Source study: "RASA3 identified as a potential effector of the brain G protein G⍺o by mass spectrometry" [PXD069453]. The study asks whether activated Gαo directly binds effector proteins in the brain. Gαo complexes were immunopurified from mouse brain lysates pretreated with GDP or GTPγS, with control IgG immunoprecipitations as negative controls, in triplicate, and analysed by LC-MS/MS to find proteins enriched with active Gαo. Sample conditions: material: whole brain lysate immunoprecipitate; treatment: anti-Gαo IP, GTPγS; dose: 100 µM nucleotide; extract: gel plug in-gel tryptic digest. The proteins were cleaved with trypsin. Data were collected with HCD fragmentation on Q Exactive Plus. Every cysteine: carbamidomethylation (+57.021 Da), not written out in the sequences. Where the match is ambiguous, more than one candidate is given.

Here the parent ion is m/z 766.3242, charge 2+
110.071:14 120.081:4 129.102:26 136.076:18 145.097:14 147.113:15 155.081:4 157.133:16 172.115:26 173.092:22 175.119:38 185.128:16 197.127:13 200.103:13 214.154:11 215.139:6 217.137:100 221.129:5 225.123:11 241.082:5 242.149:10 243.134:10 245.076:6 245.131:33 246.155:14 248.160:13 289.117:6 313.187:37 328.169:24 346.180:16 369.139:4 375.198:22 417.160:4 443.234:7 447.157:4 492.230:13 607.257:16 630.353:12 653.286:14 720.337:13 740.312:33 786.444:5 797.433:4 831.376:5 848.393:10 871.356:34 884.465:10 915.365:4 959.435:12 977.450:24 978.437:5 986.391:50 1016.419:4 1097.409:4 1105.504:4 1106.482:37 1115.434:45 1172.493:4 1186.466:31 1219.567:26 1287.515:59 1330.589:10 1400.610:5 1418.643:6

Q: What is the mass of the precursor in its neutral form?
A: 1530.634 Da = 2 × (m/z − 1.00728).

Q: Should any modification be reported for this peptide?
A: Yes. Modification(s): deamidation on Q5.

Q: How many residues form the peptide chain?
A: 13 residues.

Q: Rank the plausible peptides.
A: MLTAQ(deam)DMSYDEAR (0.99)

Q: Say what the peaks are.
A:
  175.12 y1 +R
  246.16 y2 +A
  375.20 y3 +E
  653.29 y5 +YD
  740.31 y6 +S
  871.36 y7 +M
  986.39 y8 +D
  1115.43 y9 +Q(deam)
  1186.47 y10 +A
  1287.52 y11 +T
  1400.61 y12 +L
  245.13 b2 +ML
  346.18 b3 +T
  1097.41 y9-H2O
  328.17 b3-H2O
  217.14 a2
  145.10 internal TA-CO
  155.08 internal TA-H2O
  173.09 internal TA
  197.13 internal LT-H2O
  215.14 internal LT
  245.08 internal Q(deam)D
  417.16 internal TAQ(deam)D
  447.16 internal AQ(deam)DM
  136.08 immonium Y

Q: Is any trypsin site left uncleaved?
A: No missed cleavages.

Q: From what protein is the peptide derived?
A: Spectrin beta chain, non-erythrocytic 1 (Sptbn1, Q62261), residues 1295 to 1307.